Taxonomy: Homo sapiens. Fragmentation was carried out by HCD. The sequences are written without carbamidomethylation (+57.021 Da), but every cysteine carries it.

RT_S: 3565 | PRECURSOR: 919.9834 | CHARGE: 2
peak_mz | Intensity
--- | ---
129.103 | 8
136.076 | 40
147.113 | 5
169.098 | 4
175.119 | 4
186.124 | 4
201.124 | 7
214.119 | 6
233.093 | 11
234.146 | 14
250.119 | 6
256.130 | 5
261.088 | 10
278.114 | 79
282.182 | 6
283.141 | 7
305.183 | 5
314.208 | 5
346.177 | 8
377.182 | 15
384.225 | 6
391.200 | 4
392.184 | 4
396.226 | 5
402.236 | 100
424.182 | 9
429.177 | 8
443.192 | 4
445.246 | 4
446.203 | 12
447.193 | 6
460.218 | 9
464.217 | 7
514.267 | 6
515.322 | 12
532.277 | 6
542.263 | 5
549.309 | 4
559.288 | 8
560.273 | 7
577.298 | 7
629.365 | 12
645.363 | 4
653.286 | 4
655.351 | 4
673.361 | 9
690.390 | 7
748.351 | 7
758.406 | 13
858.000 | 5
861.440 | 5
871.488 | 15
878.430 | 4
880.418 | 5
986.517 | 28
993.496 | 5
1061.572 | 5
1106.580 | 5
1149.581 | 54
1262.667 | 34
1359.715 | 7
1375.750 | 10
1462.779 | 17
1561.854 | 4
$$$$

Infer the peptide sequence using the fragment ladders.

Precursor record: m/z 919.9834 | charge 2+ | neutral mass 1837.952 Da.

y ladder, starting at 19.018 for water plus a proton, read from the C-terminus:
y1 147.113: +128.095 = K
y2 234.146: +87.033 = S
y3 305.183: +71.037 = A
y4 402.236: +97.053 = P
y5 515.322: +113.086 = L/I
y6 629.365: +114.043 = N
y7 758.406: +129.041 = E
y8 871.488: +113.082 = L/I
y9 986.517: +115.029 = D
y10 1149.581: +163.064 = Y
y11 1262.667: +113.086 = L/I
y12 1375.750: +113.083 = L/I
y13 1462.779: +87.029 = S
y14 1561.854: +99.075 = V
From: last y ion; to: whole peptide (MH+); difference: 277.11 = a gap consistent with N + Y

b ions in order from the N-terminus, measured from a proton (1.007):
b2 278.114: +277.107 = a gap consistent with N + Y
b3 377.182: +99.068 = V
b4 464.217: +87.035 = S
b5 577.298: +113.081 = L/I
b6 690.390: +113.092 = L/I

From these steps alone: [277.107 Da]VSLLYDLENLPASK. L = Leu or Ile.

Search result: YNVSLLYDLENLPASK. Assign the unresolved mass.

YN weighs 277.106, for the gap of 277.107.
Peptide mass: 1837.946 Da (calculated).

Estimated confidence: very high
Annotated peaks: 129.10 = y1-H2O, 136.08 = Y immonium, 147.11 = y1, 169.10 = internal PA, 186.12 = internal NV-CO, 201.12 = internal SL, 214.12 = internal NV, 234.15 = y2, 250.12 = a2, 256.13 = internal PAS, 261.09 = b2-NH3, 278.11 = b2, 282.18 = internal LPA, 305.18 = y3, 314.21 = internal SLL, 377.18 = b3, 384.23 = y4-H2O, 392.18 = internal LYD, 396.23 = internal NLPA, 402.24 = y4, 446.20 = b4-H2O, 447.19 = b4-NH3, 464.22 = b4, 515.32 = y5, 549.31 = a5, 559.29 = b5-H2O, 560.27 = b5-NH3, 577.30 = b5, 629.37 = y6, 673.36 = b6-NH3, 690.39 = b6, 758.41 = y7, 871.49 = y8, 986.52 = y9, 1149.58 = y10, 1262.67 = y11, 1375.75 = y12, 1462.78 = y13, 1561.85 = y14